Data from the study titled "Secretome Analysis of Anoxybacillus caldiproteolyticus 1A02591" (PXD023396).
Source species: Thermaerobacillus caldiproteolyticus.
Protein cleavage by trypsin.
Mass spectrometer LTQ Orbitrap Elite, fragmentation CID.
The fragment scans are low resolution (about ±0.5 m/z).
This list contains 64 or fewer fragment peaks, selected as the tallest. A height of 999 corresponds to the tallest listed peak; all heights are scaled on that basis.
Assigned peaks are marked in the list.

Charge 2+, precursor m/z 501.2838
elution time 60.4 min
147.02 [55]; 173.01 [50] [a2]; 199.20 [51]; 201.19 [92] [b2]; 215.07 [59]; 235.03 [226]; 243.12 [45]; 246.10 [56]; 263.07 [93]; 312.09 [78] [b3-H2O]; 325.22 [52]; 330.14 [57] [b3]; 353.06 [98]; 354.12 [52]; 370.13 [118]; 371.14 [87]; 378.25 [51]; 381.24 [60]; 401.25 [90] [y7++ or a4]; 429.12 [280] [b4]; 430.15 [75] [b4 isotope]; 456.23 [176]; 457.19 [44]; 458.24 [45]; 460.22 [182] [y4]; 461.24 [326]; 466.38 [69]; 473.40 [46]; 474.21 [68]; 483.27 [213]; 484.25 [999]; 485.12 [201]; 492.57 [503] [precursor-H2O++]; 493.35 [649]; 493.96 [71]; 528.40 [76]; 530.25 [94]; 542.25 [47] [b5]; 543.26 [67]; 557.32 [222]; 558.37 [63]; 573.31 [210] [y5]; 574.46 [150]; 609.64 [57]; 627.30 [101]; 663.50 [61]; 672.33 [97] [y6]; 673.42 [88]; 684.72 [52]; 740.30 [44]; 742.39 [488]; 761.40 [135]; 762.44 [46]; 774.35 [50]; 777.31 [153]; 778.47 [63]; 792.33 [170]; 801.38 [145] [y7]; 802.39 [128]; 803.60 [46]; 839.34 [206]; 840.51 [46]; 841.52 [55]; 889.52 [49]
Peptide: LSEVIDAVR - good, 95%
PTMs: none
Chemical formula: C43H76N12O15
Monoisotopic mass: 1000.5553 Da
Mass error: -2.3 ppm
Intensity explained: 22%
Backbone bonds with an ion: 4 of 8
Peptide ends: one end was not made by the enzyme